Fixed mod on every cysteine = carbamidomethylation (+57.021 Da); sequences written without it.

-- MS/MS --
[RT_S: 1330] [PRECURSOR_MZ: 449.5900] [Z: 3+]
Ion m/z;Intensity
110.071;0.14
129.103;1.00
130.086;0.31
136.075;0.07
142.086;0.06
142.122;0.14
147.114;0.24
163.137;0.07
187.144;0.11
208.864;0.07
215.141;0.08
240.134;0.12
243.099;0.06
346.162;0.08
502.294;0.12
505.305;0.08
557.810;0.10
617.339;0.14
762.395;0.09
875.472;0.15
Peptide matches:
1. LTEKLQETKEK (confidence 0.99)
Molecular formula: C58H103N15O21 | Calculated mass: 1345.7453 Da | Explained intensity: 75% | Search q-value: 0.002 | Protein: Protein FAM210A (FAM210A, Q96ND0) | Protein positions: 254-264 | Precursor neutral mass: 1345.748 Da
Peak assignments:
y1-H2O	129.103
y1-NH3	130.086
y1	147.114
a2	187.144
b2	215.141
y8(2+)	502.294
y4	505.305
y9-H2O(2+)	557.810
y10(2+)	617.339
y6	762.395
y7	875.472

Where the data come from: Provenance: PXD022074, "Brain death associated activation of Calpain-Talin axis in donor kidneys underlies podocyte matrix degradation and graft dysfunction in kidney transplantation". In terms of species, the sample is from Homo sapiens. Sample details: run type: fraction series; material: kidney cortex biopsy, pooled; fraction: gel slice 21. The digestion used trypsin. Note that the instrument was Q Exactive HF.